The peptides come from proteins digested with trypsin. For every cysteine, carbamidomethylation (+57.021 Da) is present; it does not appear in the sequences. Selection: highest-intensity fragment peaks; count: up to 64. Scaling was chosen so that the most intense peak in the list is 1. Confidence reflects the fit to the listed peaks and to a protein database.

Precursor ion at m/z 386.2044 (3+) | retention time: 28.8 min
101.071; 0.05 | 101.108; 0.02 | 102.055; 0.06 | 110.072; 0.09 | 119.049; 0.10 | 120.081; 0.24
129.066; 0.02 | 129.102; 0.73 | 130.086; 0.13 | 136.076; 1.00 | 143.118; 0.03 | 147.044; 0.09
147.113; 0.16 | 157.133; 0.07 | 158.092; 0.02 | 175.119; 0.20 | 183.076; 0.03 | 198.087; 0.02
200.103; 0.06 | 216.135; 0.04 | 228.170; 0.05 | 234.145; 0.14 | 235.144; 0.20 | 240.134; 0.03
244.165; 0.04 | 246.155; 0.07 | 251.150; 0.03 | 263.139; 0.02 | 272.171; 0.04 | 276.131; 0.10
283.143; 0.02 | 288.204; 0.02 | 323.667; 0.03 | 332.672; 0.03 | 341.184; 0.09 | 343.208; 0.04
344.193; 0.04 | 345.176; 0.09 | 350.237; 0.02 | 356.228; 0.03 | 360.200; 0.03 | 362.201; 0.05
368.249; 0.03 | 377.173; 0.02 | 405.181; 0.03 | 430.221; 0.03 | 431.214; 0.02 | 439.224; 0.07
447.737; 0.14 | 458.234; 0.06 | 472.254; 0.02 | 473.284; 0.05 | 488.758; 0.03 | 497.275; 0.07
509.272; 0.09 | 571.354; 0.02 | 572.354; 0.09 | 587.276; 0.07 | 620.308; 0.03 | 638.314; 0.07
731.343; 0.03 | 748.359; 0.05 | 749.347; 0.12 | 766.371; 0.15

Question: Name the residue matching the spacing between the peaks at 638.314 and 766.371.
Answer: They sit 128.057 apart, and that matches glutamine (Q) (residue mass 128.059).

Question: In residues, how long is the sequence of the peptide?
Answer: 9 amino acid residues.

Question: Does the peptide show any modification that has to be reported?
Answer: Modifications to report: none.

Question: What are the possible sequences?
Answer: {"YVKQEFQSK": "near certain, 99%"}

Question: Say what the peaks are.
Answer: immonium Y at 136.076, y1-18 at 129.102, immonium F at 120.081, a2 at 235.144, y1 at 147.113, y6 at 766.371, y2 at 234.145, y7^2 at 447.737, y1-17 at 130.086, y6-17 at 749.347, y3-17 at 345.176, y4 at 509.272, y8^2 at 497.275, y5 at 638.314, y7-17^2 at 439.224, immonium E at 102.055, immonium Q at 101.071, int. VK at 228.170, y3 at 362.201, y6-18 at 748.359, y3-18 at 344.193, y2-18 at 216.135, y8-17^2 at 488.758, int. VKQ at 356.228, y5-18 at 620.308, immonium K at 101.108, b2 at 263.139

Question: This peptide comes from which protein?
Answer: Titin (Ttn, A2ASS6), residues 33678 to 33686.

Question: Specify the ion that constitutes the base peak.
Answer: m/z 136.076 is due to immonium Y, that is, the immonium ion of tyrosine.